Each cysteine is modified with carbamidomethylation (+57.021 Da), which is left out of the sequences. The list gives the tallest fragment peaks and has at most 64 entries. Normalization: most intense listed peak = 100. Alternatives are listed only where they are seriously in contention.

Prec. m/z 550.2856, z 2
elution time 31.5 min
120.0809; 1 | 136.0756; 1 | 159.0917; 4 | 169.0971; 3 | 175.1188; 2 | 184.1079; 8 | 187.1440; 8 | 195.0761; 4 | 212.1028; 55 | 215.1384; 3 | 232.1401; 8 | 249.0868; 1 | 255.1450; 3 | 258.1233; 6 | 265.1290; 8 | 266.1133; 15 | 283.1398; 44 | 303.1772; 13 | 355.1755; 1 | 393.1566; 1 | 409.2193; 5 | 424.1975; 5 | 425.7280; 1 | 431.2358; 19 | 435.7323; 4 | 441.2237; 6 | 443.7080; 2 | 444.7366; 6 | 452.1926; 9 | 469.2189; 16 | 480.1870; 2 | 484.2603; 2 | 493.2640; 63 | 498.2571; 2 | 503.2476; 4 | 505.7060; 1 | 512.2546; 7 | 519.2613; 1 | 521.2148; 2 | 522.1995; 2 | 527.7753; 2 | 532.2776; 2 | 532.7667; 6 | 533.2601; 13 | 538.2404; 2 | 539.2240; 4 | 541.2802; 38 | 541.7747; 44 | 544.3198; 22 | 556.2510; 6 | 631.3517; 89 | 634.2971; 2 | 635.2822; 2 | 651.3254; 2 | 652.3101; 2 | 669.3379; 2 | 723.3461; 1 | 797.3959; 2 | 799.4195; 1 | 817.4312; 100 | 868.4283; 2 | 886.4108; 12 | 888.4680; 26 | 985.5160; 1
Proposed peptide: NPAWSLQAGR
Estimated confidence: almost certain
Monoisotopic mass: 1098.5570 Da | Precursor error: -0.4 ppm | Share of listed intensity explained: 88% | Bonds covered: 9 of 9
Fragment matches: y1 (175.1188) | y2 (232.1401) | y3 (303.1772) | y4 (431.2358) | y5 (544.3198) | y6 (631.3517) | y7 (817.4312) | y7++ (409.2193) | y8 (888.4680) | y8++ (444.7366) | y9 (985.5160) | y9++ (493.2640) | b2 (212.1028) | b3 (283.1398) | b4 (469.2189) | b5 (556.2510) | b6 (669.3379) | b7 (797.3959) | b8 (868.4283) | y7-H2O (799.4195) | y8-H2O++ (435.7323) | y9-H2O++ (484.2603) | b2-NH3 (195.0761) | b3-H2O (265.1290) | b3-NH3 (266.1133) | b4-NH3 (452.1926) | b5-H2O (538.2404) | b5-NH3 (539.2240) | b6-H2O (651.3254) | b6-NH3 (652.3101) | a2 (184.1079) | a3 (255.1450) | a4 (441.2237) | precursor-H2O++ (541.2802) | precursor-NH3++ (541.7747) | internal PA (169.0971) | internal AW (258.1233) | internal PAW (355.1755) | imm. W (159.0917)

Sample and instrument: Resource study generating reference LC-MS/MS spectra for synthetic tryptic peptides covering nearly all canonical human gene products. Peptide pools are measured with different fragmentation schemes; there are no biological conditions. The sample: run type: standard. Precursor fragmentation: HCD. The peptides are synthetic standards.